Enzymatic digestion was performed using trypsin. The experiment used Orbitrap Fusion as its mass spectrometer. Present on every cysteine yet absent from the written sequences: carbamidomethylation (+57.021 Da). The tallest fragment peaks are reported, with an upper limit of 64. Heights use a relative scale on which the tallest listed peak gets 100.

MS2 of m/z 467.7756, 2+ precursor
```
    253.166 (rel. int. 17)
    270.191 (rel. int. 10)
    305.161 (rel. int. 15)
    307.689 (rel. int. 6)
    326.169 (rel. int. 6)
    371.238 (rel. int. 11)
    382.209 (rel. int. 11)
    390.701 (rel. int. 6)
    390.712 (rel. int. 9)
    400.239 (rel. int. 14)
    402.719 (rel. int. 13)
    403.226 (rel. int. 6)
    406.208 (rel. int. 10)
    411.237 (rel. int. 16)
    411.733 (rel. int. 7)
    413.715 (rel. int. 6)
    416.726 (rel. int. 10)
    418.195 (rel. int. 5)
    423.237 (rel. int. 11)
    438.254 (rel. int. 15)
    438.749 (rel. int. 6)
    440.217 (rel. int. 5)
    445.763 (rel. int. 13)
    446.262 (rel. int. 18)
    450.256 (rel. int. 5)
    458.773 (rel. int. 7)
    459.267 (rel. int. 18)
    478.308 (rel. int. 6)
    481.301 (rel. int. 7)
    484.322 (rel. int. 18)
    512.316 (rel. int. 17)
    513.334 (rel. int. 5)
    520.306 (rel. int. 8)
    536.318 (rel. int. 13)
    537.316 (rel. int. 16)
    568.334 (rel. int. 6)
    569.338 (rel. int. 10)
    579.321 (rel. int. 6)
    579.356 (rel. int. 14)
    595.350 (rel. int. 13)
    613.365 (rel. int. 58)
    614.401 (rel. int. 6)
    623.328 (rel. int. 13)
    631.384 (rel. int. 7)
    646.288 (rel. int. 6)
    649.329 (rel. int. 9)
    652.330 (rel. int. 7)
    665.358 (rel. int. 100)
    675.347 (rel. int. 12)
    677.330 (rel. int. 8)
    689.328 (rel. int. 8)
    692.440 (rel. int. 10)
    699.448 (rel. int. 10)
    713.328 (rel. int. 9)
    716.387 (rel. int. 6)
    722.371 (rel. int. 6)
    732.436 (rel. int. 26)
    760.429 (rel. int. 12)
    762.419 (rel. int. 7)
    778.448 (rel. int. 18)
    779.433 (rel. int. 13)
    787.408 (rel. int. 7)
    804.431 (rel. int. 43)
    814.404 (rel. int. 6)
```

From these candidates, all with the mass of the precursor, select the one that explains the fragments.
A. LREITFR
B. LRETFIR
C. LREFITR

LREITFR, candidate A.

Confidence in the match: 0.99
Explained peaks: y3 (423.237), y4 (536.318), y5 (665.358), y6^2 (411.237), b2 (270.191), b4 (512.316), b5 (613.365), b6 (760.429), y2-NH3 (305.161), y3-NH3 (406.208), y6-NH3 (804.431), y6-NH3^2 (402.719), b2-NH3 (253.166), b3-NH3 (382.209), b5-H2O (595.350), a3 (371.238), a4 (484.322), a6 (732.436), prec-H2O^2 (458.773), prec-NH3^2 (459.267)